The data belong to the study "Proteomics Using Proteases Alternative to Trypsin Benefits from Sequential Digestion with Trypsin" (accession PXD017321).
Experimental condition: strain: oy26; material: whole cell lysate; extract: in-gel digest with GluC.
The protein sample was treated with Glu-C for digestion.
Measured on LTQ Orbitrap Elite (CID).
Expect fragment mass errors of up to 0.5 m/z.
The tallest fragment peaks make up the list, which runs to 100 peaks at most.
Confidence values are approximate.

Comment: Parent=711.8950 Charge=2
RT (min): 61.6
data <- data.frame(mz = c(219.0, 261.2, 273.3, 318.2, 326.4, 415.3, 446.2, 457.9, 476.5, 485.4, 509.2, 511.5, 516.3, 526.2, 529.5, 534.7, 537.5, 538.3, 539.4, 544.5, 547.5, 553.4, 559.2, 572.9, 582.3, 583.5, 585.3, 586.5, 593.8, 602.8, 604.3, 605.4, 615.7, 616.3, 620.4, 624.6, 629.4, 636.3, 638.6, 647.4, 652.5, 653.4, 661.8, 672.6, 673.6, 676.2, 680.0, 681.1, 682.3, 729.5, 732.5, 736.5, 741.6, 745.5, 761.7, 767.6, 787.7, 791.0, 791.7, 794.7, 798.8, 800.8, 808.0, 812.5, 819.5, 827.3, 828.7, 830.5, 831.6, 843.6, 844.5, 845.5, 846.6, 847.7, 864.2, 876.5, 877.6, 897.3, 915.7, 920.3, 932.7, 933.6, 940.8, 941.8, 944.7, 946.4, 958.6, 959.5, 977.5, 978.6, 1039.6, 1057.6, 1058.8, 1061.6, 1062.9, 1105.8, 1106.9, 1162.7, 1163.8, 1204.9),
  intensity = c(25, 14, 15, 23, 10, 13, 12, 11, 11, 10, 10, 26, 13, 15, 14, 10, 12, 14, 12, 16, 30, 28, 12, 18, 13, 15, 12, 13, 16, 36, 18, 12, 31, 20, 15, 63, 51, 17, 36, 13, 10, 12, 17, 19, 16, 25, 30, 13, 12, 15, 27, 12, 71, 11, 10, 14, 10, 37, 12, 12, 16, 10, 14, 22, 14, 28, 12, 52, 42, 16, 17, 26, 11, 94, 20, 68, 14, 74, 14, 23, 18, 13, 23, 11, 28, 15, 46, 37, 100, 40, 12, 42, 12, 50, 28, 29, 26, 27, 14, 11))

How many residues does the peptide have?
Length: 13 residues.

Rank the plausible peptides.
  AFVKTGKSLETLE (high)

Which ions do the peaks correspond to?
[(219.0, "b2"), (261.2, "y2"), (318.2, "b3"), (446.2, "b4"), (547.5, "b5"), (553.4, "y10^2"), (602.8, "y11^2"), (604.3, "y5"), (638.6, "b12^2"), (732.5, "b7"), (819.5, "y7 or b8"), (876.5, "y8"), (877.6, "y8 iso1"), (932.7, "b9"), (933.6, "b9 iso1"), (977.5, "y9"), (978.6, "y9 iso1"), (1061.6, "b10"), (1162.7, "b11"), (1163.8, "b11 iso1")]

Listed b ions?
b2, b3, b4, b5, b7, b9, b10, b11 and b12.

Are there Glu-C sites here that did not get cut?
n = 1; after E10.